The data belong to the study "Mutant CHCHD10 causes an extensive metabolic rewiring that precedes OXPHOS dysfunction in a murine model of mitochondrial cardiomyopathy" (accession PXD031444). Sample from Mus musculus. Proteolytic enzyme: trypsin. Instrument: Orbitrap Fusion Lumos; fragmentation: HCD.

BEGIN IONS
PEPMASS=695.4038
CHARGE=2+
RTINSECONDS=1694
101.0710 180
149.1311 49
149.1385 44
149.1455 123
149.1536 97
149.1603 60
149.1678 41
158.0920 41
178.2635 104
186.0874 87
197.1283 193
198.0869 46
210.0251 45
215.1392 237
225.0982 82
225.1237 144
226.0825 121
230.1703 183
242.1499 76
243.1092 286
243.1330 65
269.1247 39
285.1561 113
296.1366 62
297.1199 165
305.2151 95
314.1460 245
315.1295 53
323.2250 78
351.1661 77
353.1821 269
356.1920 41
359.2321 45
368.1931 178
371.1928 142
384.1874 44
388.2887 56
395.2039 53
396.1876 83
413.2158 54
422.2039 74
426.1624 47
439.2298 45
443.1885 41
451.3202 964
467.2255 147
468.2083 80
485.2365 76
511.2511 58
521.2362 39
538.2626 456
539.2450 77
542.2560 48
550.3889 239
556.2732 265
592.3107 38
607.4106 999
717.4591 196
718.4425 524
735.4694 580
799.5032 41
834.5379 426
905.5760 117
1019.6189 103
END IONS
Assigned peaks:
y(1): 451.3202
y(2): 550.3889
y(3): 607.4106
y(4): 735.4694
y(5): 834.5379
y(6): 905.5760
y(7): 1019.6189
b(2): 243.1330
b(3): 371.1928
b(4): 485.2365
b(5): 556.2732
y(4)-H2O: 717.4591
y(4)-NH3: 718.4425
b(2)-H2O: 225.1237
b(3)-H2O: 353.1821
b(4)-H2O: 467.2255
b(4)-NH3: 468.2083
b(5)-H2O: 538.2626
b(5)-NH3: 539.2450
a(2): 215.1392
internal NA-CO: 158.0920
internal NA: 186.0874
internal IQ: 242.1499
internal QN: 243.1092
internal NAV: 285.1561
internal QNA: 314.1460
internal IQN: 356.1920
internal QNAV: 413.2158
Imm-Q: 101.0710
tag ion: 305.2151
Peptide candidates: {"EIQNAVQGVK(tmtpro)": "99%"}
Modifications: a TMTpro tag on K10 | Error: -1.3 ppm | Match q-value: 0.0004 | Protein: Clusterin (Clu, Q06890) | Residues: 44-53 | Measured neutral mass: 1388.793 Da | Order not fixed by the main ion series: E1-I2